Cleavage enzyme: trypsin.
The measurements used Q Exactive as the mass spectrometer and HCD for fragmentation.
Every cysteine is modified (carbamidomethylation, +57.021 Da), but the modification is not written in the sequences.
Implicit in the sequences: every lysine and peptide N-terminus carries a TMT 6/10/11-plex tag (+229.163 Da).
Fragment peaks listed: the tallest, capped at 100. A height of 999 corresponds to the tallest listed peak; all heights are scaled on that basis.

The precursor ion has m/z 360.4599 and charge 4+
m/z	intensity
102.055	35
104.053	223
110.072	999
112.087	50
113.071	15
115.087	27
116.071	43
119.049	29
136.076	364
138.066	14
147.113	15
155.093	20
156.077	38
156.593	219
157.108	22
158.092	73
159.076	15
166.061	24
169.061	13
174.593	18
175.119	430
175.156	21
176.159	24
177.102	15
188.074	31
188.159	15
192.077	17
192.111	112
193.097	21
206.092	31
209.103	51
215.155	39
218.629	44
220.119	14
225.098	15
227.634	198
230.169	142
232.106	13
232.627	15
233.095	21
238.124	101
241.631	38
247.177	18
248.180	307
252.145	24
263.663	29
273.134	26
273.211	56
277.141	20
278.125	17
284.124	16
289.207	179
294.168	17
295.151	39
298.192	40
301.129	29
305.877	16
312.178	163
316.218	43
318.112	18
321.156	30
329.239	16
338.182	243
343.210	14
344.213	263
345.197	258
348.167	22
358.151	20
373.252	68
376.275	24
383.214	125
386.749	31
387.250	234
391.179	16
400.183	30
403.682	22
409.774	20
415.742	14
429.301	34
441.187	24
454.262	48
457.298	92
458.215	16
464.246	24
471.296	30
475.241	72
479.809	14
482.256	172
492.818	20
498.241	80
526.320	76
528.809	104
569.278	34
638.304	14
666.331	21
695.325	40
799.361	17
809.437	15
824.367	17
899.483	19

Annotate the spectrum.
175.119 y1, 312.178 y2, 156.593 y2(2+), 383.214 y3, 192.111 y3(2+), 569.278 y5, 666.331 y6, 391.179 y7(2+), 387.250 b3(2+), 528.809 b6(2+), 157.108 y1-H2O, 158.092 y1-NH3, 294.168 y2-H2O, 295.151 y2-NH3, 284.124 int. ADP, 110.072 immonium H, 112.087 immonium R-NH3, 230.169 whole tag

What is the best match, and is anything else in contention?
KADPDAAHR
Posterior probability: 0.90
Alternatives: KADPADAHR, probability 0.05
Two adjacent residues could be the other way round.

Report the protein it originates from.
RNA demethylase ALKBH5 (ALKBH5, Q6P6C2), residues 328 to 336.